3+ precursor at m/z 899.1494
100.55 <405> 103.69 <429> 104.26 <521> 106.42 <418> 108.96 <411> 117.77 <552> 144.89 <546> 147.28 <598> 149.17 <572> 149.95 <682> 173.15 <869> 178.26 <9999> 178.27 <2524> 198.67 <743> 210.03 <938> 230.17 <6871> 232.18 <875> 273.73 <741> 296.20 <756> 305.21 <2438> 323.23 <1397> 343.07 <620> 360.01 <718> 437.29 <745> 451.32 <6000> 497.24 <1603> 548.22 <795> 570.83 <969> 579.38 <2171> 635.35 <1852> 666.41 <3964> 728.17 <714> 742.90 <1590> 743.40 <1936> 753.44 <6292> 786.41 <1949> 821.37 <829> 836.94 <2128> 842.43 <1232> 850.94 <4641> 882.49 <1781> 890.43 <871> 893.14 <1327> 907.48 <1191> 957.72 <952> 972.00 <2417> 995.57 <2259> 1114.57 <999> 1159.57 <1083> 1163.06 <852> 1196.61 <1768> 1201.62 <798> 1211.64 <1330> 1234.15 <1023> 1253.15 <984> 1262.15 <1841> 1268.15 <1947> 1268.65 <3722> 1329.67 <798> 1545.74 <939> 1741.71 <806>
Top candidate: (tmtpro)-Q(-nh3)K(tmtpro)YEESQSELESSQK(tmtpro) [fair]
Measured neutral mass: 2694.426 Da
Peak assignments: y1 451.32, y2 579.38, y3 666.41, y4 753.44, y5 882.49, y6 995.57, y8 1211.64, b4++ 570.83, b5++ 635.35, b7++ 742.90, b8++ 786.41, b9++ 850.94, b10++ 907.48, b11++ 972.00, prec-H2O+++ 893.14, tag ion 305.21, b7++ isotope 743.40

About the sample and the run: The sample was prepared from Mus musculus. Sample conditions: material: heart. The enzyme used for digestion was trypsin. Which instrument and fragmentation? Orbitrap Fusion Lumos and HCD.